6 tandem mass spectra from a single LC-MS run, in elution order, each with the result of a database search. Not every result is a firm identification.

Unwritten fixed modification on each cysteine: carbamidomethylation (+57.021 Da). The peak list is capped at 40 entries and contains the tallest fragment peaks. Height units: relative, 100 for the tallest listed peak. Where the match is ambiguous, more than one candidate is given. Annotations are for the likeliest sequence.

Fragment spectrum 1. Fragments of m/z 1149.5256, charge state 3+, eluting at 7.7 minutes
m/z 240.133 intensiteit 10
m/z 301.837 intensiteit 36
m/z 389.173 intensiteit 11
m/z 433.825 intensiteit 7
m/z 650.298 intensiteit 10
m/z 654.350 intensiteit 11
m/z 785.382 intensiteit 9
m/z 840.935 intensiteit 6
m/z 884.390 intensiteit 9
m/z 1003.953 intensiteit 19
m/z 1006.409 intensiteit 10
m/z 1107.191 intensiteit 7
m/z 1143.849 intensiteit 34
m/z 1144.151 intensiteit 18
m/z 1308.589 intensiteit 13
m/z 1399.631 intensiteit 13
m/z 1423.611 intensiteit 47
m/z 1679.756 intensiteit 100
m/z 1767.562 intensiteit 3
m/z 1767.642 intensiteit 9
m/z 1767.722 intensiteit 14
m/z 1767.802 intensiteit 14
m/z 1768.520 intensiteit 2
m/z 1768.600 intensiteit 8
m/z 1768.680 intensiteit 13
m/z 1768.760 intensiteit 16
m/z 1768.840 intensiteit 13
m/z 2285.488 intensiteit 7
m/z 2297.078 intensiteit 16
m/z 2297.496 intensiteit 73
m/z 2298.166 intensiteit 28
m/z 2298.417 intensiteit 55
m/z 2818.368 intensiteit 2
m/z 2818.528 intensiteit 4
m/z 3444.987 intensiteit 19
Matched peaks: nothing assigned
Sequences that fit: none found

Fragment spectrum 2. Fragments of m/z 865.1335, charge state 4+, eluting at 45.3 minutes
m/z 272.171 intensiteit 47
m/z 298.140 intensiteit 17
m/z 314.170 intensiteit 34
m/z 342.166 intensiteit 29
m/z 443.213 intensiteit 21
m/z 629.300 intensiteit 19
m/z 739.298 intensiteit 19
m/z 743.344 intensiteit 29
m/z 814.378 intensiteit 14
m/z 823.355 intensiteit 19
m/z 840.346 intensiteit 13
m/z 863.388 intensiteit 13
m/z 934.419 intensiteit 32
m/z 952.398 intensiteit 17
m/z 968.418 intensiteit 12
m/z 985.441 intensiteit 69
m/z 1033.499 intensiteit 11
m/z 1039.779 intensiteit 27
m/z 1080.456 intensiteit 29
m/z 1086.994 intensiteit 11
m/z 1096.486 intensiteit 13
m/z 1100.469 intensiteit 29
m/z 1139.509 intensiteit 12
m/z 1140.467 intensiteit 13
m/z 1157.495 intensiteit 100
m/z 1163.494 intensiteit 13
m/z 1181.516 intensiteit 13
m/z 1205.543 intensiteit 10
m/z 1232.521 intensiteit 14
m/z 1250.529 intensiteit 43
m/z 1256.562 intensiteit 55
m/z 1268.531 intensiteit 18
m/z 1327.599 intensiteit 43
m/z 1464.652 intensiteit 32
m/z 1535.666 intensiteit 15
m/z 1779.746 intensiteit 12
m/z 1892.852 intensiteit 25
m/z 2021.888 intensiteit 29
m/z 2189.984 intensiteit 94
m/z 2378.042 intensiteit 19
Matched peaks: nothing assigned
Sequences that fit: no confident match

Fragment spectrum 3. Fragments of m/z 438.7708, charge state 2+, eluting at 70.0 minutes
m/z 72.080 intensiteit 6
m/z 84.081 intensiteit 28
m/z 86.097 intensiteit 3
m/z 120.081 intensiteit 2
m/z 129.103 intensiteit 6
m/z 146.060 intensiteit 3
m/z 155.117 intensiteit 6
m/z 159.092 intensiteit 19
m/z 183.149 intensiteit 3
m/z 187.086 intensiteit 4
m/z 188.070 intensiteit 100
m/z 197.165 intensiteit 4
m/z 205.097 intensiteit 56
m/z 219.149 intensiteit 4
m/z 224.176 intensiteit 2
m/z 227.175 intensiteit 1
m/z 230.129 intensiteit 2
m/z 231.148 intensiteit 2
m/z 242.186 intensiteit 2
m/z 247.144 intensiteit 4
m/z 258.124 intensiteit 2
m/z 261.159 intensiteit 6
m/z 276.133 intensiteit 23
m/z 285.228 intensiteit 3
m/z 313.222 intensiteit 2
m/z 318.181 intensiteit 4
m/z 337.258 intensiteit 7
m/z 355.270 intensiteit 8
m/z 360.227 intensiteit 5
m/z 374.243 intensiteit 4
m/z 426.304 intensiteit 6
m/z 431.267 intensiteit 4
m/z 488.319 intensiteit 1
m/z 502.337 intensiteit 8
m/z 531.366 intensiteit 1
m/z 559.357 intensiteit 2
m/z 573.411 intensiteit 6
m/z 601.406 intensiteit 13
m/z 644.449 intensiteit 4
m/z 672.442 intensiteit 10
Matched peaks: nothing assigned
Sequences that fit: no reliable match

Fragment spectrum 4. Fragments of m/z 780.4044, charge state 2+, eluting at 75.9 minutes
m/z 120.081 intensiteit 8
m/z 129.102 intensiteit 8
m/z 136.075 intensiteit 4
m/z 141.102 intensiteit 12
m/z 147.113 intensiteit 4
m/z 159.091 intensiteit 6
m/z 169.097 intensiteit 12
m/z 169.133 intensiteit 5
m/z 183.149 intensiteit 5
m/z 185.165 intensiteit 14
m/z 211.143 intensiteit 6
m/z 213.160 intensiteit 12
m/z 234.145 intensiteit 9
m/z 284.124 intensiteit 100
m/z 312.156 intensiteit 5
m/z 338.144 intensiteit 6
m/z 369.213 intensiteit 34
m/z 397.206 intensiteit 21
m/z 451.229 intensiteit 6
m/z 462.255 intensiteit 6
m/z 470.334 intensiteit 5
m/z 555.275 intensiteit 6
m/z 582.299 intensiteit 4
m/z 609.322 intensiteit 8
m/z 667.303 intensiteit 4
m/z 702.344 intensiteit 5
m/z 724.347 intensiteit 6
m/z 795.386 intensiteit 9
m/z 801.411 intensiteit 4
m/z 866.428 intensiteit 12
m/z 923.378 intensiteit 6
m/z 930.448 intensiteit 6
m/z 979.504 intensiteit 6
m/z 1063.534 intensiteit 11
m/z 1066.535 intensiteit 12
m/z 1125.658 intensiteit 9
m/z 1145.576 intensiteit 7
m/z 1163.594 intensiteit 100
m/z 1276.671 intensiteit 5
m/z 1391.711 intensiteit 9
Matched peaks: nothing assigned
Sequences that fit: not identified

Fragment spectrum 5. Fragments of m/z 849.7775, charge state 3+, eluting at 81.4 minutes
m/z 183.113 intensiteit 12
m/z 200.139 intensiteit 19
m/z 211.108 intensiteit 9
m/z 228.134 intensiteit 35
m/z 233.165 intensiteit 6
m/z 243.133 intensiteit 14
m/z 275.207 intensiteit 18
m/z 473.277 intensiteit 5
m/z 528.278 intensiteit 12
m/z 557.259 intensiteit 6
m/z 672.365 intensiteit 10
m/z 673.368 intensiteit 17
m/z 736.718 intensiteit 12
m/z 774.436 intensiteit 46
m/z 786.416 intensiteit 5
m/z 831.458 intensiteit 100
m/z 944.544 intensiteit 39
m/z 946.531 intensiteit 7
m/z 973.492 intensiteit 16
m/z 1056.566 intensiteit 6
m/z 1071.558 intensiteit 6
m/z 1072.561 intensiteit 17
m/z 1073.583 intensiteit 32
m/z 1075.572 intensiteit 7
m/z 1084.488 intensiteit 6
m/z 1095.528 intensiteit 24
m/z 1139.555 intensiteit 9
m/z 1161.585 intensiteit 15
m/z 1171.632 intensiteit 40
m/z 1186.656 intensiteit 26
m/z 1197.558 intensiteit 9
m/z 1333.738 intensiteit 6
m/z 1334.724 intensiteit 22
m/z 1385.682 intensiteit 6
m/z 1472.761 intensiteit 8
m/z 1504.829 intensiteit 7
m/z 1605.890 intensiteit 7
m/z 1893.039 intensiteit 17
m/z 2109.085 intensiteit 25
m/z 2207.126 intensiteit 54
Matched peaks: nothing assigned
Sequences that fit: no peptide assigned

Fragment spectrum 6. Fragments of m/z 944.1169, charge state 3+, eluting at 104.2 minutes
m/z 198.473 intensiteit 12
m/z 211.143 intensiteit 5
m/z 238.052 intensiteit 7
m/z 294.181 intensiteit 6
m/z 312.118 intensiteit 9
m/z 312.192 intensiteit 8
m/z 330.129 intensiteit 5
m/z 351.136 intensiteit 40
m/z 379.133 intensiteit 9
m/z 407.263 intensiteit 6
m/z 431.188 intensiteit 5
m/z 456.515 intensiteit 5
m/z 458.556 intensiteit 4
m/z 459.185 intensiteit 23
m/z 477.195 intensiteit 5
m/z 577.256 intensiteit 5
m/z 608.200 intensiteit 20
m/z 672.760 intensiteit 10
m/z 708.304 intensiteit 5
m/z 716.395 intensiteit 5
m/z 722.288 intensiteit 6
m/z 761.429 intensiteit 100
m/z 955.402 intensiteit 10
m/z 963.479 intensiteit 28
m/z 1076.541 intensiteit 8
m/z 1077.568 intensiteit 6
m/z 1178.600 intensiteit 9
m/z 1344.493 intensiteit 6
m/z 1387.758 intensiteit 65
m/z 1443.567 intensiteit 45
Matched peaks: nothing assigned
Sequences that fit: no reliable match

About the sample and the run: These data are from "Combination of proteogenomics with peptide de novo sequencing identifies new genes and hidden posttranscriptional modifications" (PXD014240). The specimen is from Sordaria macrospora. Sample conditions: strain: R19027 (wild type); genotype: wild type; genome: PRJNA391581; material: mycelium; time: 7 days; medium: BMM liquid medium; method: trypsin digestion, pH 8. Protease: trypsin.